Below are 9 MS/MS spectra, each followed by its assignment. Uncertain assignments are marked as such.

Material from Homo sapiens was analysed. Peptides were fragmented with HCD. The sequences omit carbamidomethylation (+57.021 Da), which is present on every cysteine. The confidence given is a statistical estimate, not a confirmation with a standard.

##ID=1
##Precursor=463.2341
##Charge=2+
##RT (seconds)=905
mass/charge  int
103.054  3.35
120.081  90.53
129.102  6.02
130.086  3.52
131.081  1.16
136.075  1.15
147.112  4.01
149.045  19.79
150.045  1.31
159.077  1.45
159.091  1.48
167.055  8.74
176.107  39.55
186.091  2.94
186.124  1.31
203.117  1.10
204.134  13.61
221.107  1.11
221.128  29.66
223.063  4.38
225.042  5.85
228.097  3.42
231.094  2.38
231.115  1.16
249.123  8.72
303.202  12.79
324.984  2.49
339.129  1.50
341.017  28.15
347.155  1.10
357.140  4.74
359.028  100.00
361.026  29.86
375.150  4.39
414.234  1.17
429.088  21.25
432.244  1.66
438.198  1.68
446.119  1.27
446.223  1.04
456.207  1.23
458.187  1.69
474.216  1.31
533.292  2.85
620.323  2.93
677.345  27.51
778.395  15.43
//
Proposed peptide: FTGSTEVGK (0.99)
Assignments: y1 (147.112); y2 (204.134); y3 (303.202); y4 (432.244); y5 (533.292); y6 (620.323); y7 (677.345); y8 (778.395); b2 (249.123); y1-H2O (129.102); y1-NH3 (130.086); y2-H2O (186.124); y4-H2O (414.234); b2-H2O (231.115); a2 (221.128); internal TG-CO (131.081); internal TG (159.077); internal TGST (347.155); internal GSTE (375.150); imm F (120.081)

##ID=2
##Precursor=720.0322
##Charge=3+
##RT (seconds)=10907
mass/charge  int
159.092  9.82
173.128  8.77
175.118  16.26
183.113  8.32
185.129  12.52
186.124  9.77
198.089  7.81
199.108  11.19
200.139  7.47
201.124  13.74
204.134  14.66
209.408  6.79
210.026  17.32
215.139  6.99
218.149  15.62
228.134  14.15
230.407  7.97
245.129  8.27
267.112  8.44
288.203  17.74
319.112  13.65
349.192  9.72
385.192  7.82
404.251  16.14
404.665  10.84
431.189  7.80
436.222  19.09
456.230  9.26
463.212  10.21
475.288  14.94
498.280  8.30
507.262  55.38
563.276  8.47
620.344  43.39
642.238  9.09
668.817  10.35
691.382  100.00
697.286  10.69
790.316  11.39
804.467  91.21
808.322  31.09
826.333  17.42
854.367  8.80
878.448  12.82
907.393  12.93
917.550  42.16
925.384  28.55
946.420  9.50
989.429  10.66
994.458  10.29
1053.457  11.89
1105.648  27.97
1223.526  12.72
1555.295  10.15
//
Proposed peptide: ENTNHTQ[Deamidated]VQSTLLALASMAK (0.50); alternatively EN[Deamidated]TNHTQVQSTLLALASMAK (0.25); alternatively ENTN[Deamidated]HTQVQSTLLALASMAK (0.20)
Assignments, taking the likeliest candidate: y2 (218.149); y3 (349.192); y4 (436.222); y5 (507.262); y6 (620.344); y7 (691.382); y8 (804.467); y9 (917.550); y11 (1105.648); b6 (697.286); b7 (826.333); b8 2+ (463.212); b9 (1053.457); y2-H2O (200.139); y2-NH3 (201.124); y5-H2O 2+ (245.129); b7-H2O (808.322); b7-H2O 2+ (404.665); b8-H2O (907.393); b11-H2O (1223.526); b12-H2O 2+ (668.817); internal LA (185.129); internal TL (215.139); internal VQ (228.134)

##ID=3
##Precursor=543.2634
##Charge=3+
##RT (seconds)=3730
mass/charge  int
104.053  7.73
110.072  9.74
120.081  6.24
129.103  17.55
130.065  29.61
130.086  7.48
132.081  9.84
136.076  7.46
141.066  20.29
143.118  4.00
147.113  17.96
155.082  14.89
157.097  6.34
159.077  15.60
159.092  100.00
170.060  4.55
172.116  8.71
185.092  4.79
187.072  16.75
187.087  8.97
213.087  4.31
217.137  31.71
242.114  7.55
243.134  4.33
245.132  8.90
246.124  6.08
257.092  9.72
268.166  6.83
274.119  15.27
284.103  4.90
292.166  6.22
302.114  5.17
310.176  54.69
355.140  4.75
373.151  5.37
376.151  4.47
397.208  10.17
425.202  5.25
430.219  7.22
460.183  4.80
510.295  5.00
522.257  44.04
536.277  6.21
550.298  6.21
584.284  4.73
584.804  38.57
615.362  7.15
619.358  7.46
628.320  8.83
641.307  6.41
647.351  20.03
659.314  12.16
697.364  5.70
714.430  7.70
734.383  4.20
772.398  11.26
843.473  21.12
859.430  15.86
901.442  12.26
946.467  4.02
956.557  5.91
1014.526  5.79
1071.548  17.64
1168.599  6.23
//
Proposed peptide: ADWSPGLELHPDYK (0.99)
Assignments: y1 (147.113); y2 (310.176); y3 (425.202); y4 (522.257); y5 (659.314); y6 (772.398); y7 (901.442); y8 (1014.526); y9 (1071.548); y9 2+ (536.277); y10 (1168.599); y10 2+ (584.804); y11 2+ (628.320); b2 (187.072); b3 (373.151); b4 (460.183); y1-H2O (129.103); y1-NH3 (130.086); y2-H2O (292.166); y5-H2O (641.307); b3-H2O (355.140); a2 (159.077); internal PG (155.082); internal SP-CO (157.097); internal SP (185.092); internal PD (213.087); internal SPG (242.114); internal LE (243.134); internal WS-CO (246.124); internal PGL (268.166); internal WS (274.119); internal DW (302.114); internal PDY (376.151); internal PGLE (397.208); internal PGLEL (510.295); internal PGLELH (647.351); imm H (110.072); imm Y (136.076); imm W (159.092)

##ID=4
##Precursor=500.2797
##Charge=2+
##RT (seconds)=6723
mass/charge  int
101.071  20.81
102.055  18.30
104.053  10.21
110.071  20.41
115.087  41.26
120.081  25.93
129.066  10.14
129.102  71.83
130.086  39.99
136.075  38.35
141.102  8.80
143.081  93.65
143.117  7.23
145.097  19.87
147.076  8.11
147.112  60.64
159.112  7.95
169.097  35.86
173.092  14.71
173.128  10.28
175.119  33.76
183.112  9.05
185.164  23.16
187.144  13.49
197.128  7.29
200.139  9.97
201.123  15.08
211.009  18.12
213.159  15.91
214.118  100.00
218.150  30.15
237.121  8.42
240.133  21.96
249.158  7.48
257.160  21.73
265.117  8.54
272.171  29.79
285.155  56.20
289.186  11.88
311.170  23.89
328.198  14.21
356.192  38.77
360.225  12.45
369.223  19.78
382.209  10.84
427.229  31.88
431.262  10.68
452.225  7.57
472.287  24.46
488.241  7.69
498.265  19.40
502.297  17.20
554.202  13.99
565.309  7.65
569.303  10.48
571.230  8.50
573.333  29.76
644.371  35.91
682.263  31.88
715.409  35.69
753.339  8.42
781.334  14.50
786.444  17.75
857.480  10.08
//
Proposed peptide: [Carbamyl]-VAAAAAAAAAAK (0.99)
Assignments: y1 (147.112); y2 (218.150); y3 (289.186); y4 (360.225); y5 (431.262); y6 (502.297); y7 (573.333); y8 (644.371); y9 (715.409); y10 (786.444); y11 (857.480); b1 (143.081); b2 (214.118); b3 (285.155); b4 (356.192); b5 (427.229); b6 (498.265); b7 (569.303); y1-H2O (129.102); y1-NH3 (130.086); y2-H2O (200.139); y2-NH3 (201.123); a1 (115.087); a3 (257.160); a4 (328.198)

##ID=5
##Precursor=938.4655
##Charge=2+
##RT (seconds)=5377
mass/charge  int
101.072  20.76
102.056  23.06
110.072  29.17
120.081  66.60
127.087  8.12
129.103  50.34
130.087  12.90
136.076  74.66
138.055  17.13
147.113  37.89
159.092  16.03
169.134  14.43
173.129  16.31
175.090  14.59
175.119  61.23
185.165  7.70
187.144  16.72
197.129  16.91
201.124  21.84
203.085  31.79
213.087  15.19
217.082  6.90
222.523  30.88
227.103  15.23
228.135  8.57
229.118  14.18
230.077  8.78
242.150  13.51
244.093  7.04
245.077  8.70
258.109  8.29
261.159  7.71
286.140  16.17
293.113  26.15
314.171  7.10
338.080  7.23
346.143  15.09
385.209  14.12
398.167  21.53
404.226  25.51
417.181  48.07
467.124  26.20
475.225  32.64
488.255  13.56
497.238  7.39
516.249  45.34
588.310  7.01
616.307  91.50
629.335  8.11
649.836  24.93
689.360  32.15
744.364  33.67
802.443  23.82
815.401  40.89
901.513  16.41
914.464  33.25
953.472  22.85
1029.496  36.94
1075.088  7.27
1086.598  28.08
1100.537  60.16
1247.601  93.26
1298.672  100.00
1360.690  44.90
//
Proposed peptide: AMVDVIFADVAQPDQTR (0.99)
Assignments: y1 (175.119); y3 (404.226); y5 (616.307); y6 (744.364); y7 (815.401); y8 (914.464); y9 (1029.496); y10 (1100.537); y11 (1247.601); y12 (1360.690); b2 (203.085); b4 (417.181); b5 (516.249); b6 (629.335); a2 (175.090); a5 (488.255); internal PD (213.087); internal DQ (244.093); internal IF (261.159); internal ADV (286.140); internal VDV (314.171); internal MVD (346.143); imm Q (101.072); imm F (120.081)

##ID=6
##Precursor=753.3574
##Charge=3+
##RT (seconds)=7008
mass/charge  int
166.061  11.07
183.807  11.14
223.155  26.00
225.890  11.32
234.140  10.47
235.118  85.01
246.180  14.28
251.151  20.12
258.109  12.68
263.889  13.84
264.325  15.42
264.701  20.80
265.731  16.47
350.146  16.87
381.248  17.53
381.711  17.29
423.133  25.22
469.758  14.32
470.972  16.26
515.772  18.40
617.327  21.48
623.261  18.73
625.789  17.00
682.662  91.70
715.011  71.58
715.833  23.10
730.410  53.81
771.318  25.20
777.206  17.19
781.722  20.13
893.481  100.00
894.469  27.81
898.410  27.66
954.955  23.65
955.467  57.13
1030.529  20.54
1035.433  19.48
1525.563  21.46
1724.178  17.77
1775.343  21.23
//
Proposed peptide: DPHLCDFIETHYLNEQVK (0.90)
Assignments: y2 (246.180); y5 (617.327); y6 (730.410); y7 (893.481); y8 (1030.529); y8 2+ (515.772); y14 2+ (898.410); y15 2+ (954.955); y16 3+ (682.662); y17 3+ (715.011); b3 (350.146); b5 (623.261); internal CDF (423.133)

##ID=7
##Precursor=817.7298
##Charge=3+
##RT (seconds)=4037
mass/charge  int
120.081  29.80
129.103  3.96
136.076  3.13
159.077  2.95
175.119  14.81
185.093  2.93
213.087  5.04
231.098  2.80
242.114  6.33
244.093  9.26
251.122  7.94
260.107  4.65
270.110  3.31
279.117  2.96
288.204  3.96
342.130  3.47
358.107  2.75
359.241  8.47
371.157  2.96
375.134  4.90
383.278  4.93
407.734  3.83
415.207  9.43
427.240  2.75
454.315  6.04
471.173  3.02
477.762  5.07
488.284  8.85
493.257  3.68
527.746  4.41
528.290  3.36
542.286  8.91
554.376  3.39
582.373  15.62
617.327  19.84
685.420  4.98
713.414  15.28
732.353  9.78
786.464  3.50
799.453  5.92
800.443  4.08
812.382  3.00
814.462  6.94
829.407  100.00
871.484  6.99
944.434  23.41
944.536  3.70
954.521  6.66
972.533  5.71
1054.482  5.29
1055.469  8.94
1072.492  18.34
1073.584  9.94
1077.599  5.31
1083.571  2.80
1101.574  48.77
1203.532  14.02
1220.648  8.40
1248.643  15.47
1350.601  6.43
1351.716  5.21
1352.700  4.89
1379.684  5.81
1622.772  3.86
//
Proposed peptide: RILAQMTGTEFMQDPDEEALR (0.99)
Assignments: y1 (175.119); y2 (288.204); y3 (359.241); y4 (488.284); y5 (617.327); y6 (732.353); y7 (829.407); y7 2+ (415.207); y8 (944.434); y9 (1072.492); y10 (1203.532); y11 (1350.601); b3 (383.278); b4 (454.315); b5 (582.373); b6 (713.414); b7 (814.462); b7 2+ (407.734); b8 (871.484); b9 (972.533); b10 (1101.574); b11 (1248.643); b12 (1379.684); b14 (1622.772); y7-NH3 (812.382); y9-H2O (1054.482); y9-NH3 (1055.469); y9-H2O 2+ (527.746); b8-H2O 2+ (427.240); b9-H2O (954.521); b9-H2O 2+ (477.762); b10-H2O (1083.571); b10-H2O 2+ (542.286); a5 (554.376); a6 (685.420); a7 (786.464); a9 (944.536); a10 (1073.584); a11 (1220.648); internal TG (159.077); internal DP-CO (185.093); internal DP (213.087); internal TE (231.098); internal QD (244.093); internal FM-CO (251.122); internal QM (260.107); internal FM (279.117); internal PDE (342.130); internal MQD (375.134); internal PDEE (471.173); imm F (120.081)

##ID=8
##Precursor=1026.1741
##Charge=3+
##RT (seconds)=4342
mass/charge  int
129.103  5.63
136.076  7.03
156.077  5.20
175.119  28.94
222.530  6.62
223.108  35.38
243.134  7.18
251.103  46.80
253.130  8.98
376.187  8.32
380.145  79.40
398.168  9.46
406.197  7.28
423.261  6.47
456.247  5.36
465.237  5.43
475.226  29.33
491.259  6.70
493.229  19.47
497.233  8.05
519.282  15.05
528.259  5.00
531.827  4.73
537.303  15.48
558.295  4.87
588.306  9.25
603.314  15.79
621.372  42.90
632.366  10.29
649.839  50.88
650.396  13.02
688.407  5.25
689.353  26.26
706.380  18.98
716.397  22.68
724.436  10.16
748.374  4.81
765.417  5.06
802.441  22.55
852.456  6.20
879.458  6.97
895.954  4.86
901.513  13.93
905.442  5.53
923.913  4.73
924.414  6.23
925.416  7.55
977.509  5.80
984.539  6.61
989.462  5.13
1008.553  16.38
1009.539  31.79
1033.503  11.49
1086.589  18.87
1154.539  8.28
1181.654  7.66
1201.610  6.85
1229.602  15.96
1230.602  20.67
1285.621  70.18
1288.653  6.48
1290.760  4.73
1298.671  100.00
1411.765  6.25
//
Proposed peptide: [Carbamyl]-MVRAAASSSPERSYELPDGQVITIGNER (0.90)
Assignments: y1 (175.119); y4 (475.226); y5 (588.306); y6 (689.353); y7 (802.441); y8 (901.513); y10 (1086.589); y11 (1201.610); y12 (1298.671); y12 2+ (649.839); y13 (1411.765); y13 2+ (706.380); y16 2+ (895.954); internal SYE (380.145); internal PDGQ (398.168); internal YEL (406.197); internal SYEL (493.229); internal PDGQV (497.233); imm Y (136.076)

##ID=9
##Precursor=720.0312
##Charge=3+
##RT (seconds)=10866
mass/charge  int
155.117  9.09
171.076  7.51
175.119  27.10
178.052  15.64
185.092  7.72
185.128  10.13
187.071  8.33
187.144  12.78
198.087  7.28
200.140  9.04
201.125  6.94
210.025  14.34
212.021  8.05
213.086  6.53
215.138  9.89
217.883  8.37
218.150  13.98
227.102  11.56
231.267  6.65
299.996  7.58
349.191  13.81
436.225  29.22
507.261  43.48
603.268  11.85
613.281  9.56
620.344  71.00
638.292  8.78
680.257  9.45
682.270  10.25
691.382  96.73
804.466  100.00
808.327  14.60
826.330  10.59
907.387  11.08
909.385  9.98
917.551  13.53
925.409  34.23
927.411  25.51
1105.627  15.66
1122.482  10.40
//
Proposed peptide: EN[Deamidated]TNHTQVQSTLLALASMAK (0.45); alternatively ENTN[Deamidated]HTQVQSTLLALASMAK (0.40); alternatively ENTNHTQ[Deamidated]VQSTLLALASMAK (0.10)
Assignments, taking the likeliest candidate: y2 (218.150); y3 (349.191); y4 (436.225); y5 (507.261); y6 (620.344); y7 (691.382); y8 (804.466); y9 (917.551); y11 (1105.627); b7 (826.330); b8 (925.409); y2-H2O (200.140); y2-NH3 (201.125); b7-H2O (808.327); b8-H2O (907.387); b10-H2O (1122.482); internal LA (185.128); internal TL-CO (187.144); internal TL (215.138)